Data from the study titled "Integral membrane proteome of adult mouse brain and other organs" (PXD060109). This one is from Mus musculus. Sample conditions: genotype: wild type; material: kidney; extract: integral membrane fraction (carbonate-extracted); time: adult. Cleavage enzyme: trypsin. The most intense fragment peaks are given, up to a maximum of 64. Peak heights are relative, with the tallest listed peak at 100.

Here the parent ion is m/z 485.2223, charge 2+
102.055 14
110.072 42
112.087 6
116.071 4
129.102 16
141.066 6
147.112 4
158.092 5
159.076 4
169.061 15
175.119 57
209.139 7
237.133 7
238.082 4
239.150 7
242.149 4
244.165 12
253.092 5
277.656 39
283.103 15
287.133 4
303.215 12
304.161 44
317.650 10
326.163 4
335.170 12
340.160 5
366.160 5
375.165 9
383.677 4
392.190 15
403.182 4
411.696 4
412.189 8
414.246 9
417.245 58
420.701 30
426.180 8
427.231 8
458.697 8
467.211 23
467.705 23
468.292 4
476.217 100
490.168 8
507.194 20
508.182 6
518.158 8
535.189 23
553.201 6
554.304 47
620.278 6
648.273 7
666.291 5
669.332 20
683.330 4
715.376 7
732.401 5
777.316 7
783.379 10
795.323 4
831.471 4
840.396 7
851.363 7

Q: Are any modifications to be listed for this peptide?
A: None to report.

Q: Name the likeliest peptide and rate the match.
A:
1. EGNDHIER	confident, 99%

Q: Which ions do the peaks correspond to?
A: 476.217 is p-H2O++, 417.245 is y(3), 175.119 is y(1), 554.304 is y(4), 304.161 is y(2), 110.072 is imm. H, 277.656 is y(4)++, 420.701 is y(7)++, 535.189 is b(5)-H2O, 669.332 is y(5), 283.103 is b(3)-H2O, 169.061 is b(2)-H2O, 392.190 is y(6)++, 102.055 is a(1), 335.170 is y(5)++, 783.379 is y(6), 412.189 is y(7)-NH3++, 840.396 is y(7), 777.316 is b(7)-H2O, 648.273 is b(6)-H2O, 553.201 is b(5), 112.087 is imm. R-NH3, 158.092 is y(1)-NH3, 253.092 is int. DH, 383.677 is y(6)-NH3++, 795.323 is b(7), 326.163 is y(5)-H2O++, 159.076 is a(2), 411.696 is y(7)-H2O++, 287.133 is y(2)-NH3

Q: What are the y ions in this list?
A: y1, y2, y3, y4, y5, y6 and y7.

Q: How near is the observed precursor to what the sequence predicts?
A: Expected m/z 485.2229; deviation -1.2 ppm.

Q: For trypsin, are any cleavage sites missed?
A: No missed cleavages.

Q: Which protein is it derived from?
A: BOS complex subunit NOMO1 (Nomo1, Q6GQT9), residues 1013 to 1020.